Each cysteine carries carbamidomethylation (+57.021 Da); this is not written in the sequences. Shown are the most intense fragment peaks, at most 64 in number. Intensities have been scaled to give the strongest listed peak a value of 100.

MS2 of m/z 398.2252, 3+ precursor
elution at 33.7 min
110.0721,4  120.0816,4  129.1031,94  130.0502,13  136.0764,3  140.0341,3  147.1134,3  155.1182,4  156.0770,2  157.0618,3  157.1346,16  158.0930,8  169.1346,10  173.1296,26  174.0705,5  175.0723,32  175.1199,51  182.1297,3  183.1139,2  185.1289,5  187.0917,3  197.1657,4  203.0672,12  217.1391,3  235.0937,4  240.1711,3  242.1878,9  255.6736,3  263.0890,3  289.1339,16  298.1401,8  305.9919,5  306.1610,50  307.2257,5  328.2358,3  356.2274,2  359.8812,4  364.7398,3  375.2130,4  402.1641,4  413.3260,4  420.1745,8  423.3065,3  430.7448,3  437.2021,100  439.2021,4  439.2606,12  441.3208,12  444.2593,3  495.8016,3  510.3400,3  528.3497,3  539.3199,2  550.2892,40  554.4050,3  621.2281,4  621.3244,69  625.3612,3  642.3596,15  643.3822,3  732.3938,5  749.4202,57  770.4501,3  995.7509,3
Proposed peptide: DSLKKALMMR, probability 0.99
Mods: none
Elemental formula: C50H93N15O14S2
Mass error: +5.8 ppm
Share of listed intensity explained: 67%
Cleavages seen: 9 of 9
Source protein: Serine/threonine-protein kinase B-raf (BRAF, P15056)
Protein positions: 179-188
Precursor neutral mass: 1191.654 Da
Fragment matches:
int(AL-CO): 157.13
y1-NH3+: 158.09
a2+: 175.07
y1+: 175.12
int(AL): 185.13
b2+: 203.07
int(MM-CO): 235.09
int(LK): 242.19
int(MM): 263.09
y2-NH3+: 289.13
b3-H2O+: 298.14
y2+: 306.16
int(KKA): 328.24
y9+++: 359.88
y6++: 375.21
y3-NH3+: 420.17
y7-NH3++: 430.74
y3+: 437.20
y7++: 439.26
int(LKKA): 441.32
b8++: 444.26
y8++: 495.80
y9++: 539.32
y4+: 550.29
y5+: 621.32
b6+: 643.38
y6-NH3+: 732.39
y6+: 749.42

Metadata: The specimen is from Homo sapiens. Enzyme: trypsin. Fragmentation = HCD.